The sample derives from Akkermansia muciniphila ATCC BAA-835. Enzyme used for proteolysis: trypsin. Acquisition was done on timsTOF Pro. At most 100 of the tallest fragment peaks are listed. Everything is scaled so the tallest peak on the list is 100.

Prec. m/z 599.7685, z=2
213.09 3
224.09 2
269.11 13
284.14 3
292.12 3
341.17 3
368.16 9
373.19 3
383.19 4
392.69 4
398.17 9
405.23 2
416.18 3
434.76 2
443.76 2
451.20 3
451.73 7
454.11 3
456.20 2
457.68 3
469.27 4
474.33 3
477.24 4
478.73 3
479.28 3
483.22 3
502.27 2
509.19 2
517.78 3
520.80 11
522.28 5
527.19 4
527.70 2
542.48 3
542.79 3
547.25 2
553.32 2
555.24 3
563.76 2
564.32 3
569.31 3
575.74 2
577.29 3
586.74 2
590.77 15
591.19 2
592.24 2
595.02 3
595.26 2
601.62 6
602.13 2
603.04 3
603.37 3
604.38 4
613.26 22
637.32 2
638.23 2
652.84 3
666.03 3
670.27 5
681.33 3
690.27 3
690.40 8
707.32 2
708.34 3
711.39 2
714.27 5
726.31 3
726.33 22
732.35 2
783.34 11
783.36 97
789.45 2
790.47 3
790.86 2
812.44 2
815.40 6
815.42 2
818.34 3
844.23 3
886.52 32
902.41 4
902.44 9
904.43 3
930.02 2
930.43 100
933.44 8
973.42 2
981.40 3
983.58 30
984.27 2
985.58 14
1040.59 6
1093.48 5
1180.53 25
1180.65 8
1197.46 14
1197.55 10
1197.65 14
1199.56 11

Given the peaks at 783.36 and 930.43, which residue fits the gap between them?
Measured gap 147.07 versus residue mass 147.07: a match to phenylalanine (F).

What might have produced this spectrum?
DREPDIGFYS
P(correct): 98%

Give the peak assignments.
* 213.09 = internal PD
* 269.11 = y2
* 368.16 = internal GFY
* 373.19 = a3
* 383.19 = internal PDIG
* 398.17 = y3-H2O
* 416.18 = y3
* 547.25 = b9^2
* 590.77 = precursor-H2O^2
* 613.26 = b5
* 708.34 = b6-H2O
* 726.33 = b6
* 783.36 = b7
* 902.44 = a8
* 930.43 = b8
* 1093.48 = b9

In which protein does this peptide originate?
Uncharacterized protein (Amuc_1936, B2UNN3), residues 134 to 143.

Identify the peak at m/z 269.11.
m/z: 269.11 | Ion: y2 | Description: the last 2 residues (YS), charge 1+

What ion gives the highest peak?
m/z 930.43 represents b8, namely the first 8 residues (DREPDIGF), charge 1+.